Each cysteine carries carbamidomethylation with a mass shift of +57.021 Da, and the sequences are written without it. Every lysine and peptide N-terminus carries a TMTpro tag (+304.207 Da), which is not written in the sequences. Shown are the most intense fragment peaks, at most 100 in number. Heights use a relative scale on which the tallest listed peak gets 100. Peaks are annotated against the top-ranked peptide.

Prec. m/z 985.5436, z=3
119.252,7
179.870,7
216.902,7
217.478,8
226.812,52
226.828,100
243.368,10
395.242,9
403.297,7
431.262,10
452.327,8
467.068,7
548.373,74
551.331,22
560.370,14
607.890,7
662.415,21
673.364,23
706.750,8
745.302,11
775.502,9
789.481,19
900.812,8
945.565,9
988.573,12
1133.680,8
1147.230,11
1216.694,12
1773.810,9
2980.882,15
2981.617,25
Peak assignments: 548.373 y2; 662.415 y3; 775.502 y4; 560.370 b3; 789.481 b5; 988.573 b7; 1216.694 b9
Rank 1: GVVTQAQLDELFSMENLLNPK
Conf.: very likely
PTMs: only the fixed ones; Chemical formula: C119[13C]14H218N28[15N]4O40S; Calculated monoisotopic mass: 2953.6080 Da; Precursor mass error: +0.3 ppm; Matched intensity: 29%; Cleavages seen: 7 of 20; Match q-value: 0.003

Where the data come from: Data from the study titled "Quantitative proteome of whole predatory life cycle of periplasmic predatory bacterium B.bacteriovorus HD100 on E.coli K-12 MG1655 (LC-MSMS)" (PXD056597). The sample was obtained from Bdellovibrio bacteriovorus HD100. Conditions of this sample: strain: HD100 and K-12 MG1655; material: cell pellet; genotype: wild type; medium: Ca/HEPES buffer. Proteolytic enzyme: trypsin. Instrument for these spectra: Orbitrap Fusion Lumos.